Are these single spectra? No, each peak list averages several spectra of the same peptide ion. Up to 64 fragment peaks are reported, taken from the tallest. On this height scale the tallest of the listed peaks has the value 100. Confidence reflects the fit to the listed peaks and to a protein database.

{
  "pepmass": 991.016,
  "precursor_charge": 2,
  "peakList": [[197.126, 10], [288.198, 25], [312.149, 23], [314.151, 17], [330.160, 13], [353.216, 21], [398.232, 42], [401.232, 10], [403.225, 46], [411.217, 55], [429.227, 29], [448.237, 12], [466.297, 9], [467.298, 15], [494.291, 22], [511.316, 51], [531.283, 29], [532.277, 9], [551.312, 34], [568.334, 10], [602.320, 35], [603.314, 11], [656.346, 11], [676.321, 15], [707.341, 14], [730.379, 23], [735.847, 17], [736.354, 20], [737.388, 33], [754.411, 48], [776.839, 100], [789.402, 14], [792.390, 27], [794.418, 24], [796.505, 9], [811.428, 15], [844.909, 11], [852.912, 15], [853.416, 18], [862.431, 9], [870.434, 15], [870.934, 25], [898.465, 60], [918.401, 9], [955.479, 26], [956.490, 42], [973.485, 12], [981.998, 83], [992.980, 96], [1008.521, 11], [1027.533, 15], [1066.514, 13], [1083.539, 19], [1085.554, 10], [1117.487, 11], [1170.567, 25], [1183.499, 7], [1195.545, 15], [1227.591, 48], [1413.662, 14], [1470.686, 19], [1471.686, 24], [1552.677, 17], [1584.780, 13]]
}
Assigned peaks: 288.198 -> y2, 403.225 -> y3, 531.283 -> y4, 602.320 -> y5, 730.379 -> y6, 955.479 -> y9, 1170.567 -> y11, 1227.591 -> y12, 1413.662 -> y13, 707.341 -> y13^2, 1470.686 -> y14, 735.847 -> y14^2, 792.390 -> y15^2, 870.434 -> y17^2, 398.232 -> b4, 511.316 -> b5, 568.334 -> b6, 754.411 -> b7, 811.428 -> b8, 898.465 -> b9, 1083.539 -> b11, 494.291 -> b5-17, 551.312 -> b6-17, 737.388 -> b7-17, 794.418 -> b8-17, 1008.521 -> b10-18, 1066.514 -> b11-17, 981.998 -> precursor-18^2, 603.314 -> y5 M+1, 736.354 -> y14^2 M+1, 870.934 -> y17^2 M+1, 1471.686 -> y14 M+1
Best candidate: QIGVIGWGSQGPAQAQN[+0.9840]LR [95%]
Calculated monoisotopic mass: 1980.0177 Da
Explained intensity: 57%
Backbone bonds with an ion: 14 of 18

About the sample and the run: The sample derives from Zea mays. Frag. method: CID.